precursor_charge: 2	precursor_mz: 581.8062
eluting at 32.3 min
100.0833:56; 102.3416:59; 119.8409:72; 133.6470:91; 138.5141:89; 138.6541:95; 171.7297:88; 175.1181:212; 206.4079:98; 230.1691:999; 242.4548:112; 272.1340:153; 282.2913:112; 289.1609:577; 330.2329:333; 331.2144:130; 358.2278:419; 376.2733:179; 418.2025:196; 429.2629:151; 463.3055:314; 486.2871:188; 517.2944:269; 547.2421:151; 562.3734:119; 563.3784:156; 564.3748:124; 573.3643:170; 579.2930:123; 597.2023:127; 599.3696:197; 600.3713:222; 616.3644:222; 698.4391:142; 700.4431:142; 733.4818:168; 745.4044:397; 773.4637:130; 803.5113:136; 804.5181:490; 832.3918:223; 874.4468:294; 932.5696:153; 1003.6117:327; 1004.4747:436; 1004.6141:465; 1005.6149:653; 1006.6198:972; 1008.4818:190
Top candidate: [TMT6plex]-TWVEENR (0.99)
Modifications: a TMT 6/10/11-plex tag on the N-terminus | Elemental formula: C48[13C]4H80N13[15N]O16 | Theoretical neutral mass: 1161.5981 Da | Precursor error: -0.2 ppm | Matched intensity: 32% | Bonds covered: 6 of 6 | Source protein: 3-hydroxyanthranilate 3,4-dioxygenase (HAAO, A0ABI7XLV2) | Taxon: Felis catus
Interpreted peaks: 175.12 -> y1, 289.16 -> y2, 418.20 -> y3, 547.24 -> y4, 832.39 -> y6, 331.21 -> b1, 517.29 -> b2, 616.36 -> b3, 745.40 -> b4, 874.45 -> b5, 272.13 -> y2-NH3, 230.17 -> intact tag
Likely co-fragmented peptide: [TMT6plex]-QAGLVSK[TMT6plex] [z=2] - 376.27 -> y1, 429.26 -> b2, 463.31 -> y2, 486.29 -> b3, 562.37 -> y3, 599.37 -> b4, 698.44 -> b5, 803.51 -> y6

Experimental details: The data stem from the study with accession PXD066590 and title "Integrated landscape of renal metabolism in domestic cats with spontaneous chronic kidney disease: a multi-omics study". Organism(s): Felis catus. Tissue bead-beaten in RIPA, spiked with beta-lactoglobulin, reduced, alkylated, acetone precipitated, trypsin/Lys-C digested, TMT 6-plex labelled, pooled, RP and SCX cleaned; nanoLC-MS/MS on Orbitrap Fusion Lumos, three injections per TMT set. Experimental condition: material: kidney cortex. Peptides were generated by digestion with trypsin. The instrument used was Orbitrap Fusion Lumos.